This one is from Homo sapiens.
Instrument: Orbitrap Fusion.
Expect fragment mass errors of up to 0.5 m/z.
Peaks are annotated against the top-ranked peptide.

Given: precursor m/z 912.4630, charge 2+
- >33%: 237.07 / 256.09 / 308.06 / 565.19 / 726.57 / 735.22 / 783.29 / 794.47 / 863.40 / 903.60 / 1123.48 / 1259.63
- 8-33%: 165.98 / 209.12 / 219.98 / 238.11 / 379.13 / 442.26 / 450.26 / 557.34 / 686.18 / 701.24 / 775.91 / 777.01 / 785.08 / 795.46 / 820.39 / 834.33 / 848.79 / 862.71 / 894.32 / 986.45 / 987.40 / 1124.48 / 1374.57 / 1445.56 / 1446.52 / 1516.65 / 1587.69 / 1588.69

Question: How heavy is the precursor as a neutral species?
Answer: The neutral mass is 1822.911 Da, from (m/z − 1.00728) × 2.

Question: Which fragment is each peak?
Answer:
- y2, 256.09
- y4, 442.26
- y5, 557.34
- y6, 686.18
- y9, 986.45
- y10, 1123.48
- y11, 1259.63
- y12, 1374.57
- y13, 1445.56
- y14, 1516.65
- y15, 1587.69
- y15^2+, 794.47
- y16^2+, 863.40
- b2, 237.07
- b3, 308.06
- b4, 379.13
- b5, 450.26
- b6, 565.19
- b7, 701.24
- b14^2+, 735.22
- b8-18, 820.39
- b15-18^2+, 775.91
- a2, 209.12
- precursor-18^2+, 903.60
- y9 13C, 987.40
- y10 13C, 1124.48
- y13 13C, 1446.52
- y15 13C, 1588.69

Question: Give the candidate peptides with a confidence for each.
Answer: VHAAADK[Label:13C(6)15N(2)]HNSVEDSVTK[Label:13C(6)15N(2)] (prob. 0.99)

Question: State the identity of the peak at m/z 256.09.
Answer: The peak at m/z 256.09 comes from y2, that is, the last 2 residues (TK), charge 1+.